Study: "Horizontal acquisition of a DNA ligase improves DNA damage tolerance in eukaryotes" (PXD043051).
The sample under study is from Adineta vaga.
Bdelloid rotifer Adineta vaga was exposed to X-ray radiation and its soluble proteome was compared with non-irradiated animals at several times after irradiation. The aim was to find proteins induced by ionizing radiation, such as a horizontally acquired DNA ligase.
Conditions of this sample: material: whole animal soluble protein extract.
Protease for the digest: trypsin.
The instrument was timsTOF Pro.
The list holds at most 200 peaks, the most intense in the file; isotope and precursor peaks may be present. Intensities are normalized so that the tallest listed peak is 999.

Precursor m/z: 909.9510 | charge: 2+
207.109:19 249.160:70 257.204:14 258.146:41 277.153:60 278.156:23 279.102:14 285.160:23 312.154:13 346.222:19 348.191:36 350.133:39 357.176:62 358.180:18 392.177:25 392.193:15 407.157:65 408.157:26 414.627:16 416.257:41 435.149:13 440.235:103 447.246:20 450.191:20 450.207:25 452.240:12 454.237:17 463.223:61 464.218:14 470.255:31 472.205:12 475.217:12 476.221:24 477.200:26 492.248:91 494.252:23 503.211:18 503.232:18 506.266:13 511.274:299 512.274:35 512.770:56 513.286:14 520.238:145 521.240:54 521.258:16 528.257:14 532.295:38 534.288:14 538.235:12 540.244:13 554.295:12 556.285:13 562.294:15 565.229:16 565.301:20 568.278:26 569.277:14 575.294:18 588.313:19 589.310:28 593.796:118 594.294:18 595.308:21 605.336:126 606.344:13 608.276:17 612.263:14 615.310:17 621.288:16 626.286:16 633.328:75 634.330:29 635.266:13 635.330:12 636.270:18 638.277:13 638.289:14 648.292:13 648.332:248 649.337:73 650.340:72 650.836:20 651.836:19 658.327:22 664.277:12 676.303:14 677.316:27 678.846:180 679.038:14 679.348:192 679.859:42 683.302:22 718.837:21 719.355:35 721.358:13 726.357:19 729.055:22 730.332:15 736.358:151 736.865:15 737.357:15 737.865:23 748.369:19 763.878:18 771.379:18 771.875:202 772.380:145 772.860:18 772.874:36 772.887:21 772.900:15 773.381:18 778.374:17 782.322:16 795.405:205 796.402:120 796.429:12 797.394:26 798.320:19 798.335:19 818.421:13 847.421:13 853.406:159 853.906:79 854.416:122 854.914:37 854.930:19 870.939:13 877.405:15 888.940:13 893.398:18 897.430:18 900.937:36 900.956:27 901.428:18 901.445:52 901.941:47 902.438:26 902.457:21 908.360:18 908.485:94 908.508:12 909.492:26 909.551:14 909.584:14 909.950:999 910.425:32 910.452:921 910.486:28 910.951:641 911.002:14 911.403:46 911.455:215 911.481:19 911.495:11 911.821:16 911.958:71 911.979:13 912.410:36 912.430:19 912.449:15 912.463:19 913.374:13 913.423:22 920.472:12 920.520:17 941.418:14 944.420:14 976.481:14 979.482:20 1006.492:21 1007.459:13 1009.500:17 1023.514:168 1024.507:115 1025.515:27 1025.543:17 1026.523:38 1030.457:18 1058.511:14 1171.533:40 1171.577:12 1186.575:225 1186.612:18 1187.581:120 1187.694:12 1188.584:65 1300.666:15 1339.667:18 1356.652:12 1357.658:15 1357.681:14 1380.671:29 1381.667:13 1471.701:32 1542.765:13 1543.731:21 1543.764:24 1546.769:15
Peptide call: IYADGIYDLFHAGHAR (prob. 99%)
Precursor mass error: +1.4 ppm | Matched intensity: 68% | Bonds covered: 12 of 15 | Neutral mass: 1817.887 Da | Order taken from the database: D8-L9, H14-R16
Peak labels:
249.160  a2
277.153  b2
278.156  b2 M+1
348.191  b3
350.133  internal-YAD
357.176  internal-ADGI
358.180  internal-ADGI M+1
407.157  internal-YADG
408.157  internal-YADG M+1
440.235  y4
463.223  b4
492.248  a5
494.252  y5-17
511.274  y5
512.274  y5 M+1
520.238  b5
521.240  b5 M+1
593.796  y10^2
594.294  y10^2 M+1
615.310  b6-18
633.328  b6
634.330  b6 M+1
635.330  b6 M+2
648.332  y6
649.337  y6 M+1
678.846  y12^2
679.348  y12^2 M+1
718.837  b13^2
736.358  y13^2
736.865  y13^2 M+1
771.875  y14^2
772.380  y14^2 M+1
772.887  y14^2 M+2
778.374  b7-18
795.405  y7
796.402  y7 M+1
853.406  y15^2
853.906  y15^2 M+1
893.398  b8-18
900.937  precursor-18^2
901.445  precursor-17^2
901.941  precursor-17^2 M+1
902.438  precursor-17^2 M+2
909.950  precursor^2
910.452  precursor^2 M+1
910.951  precursor^2 M+2
911.455  precursor^2 M+3
1006.492  b9-18
1023.514  y9
1171.577  b10
1186.575  y10
1187.581  y10 M+1
1188.584  y10 M+2
1339.667  y12-17
1471.701  y13
1542.765  y14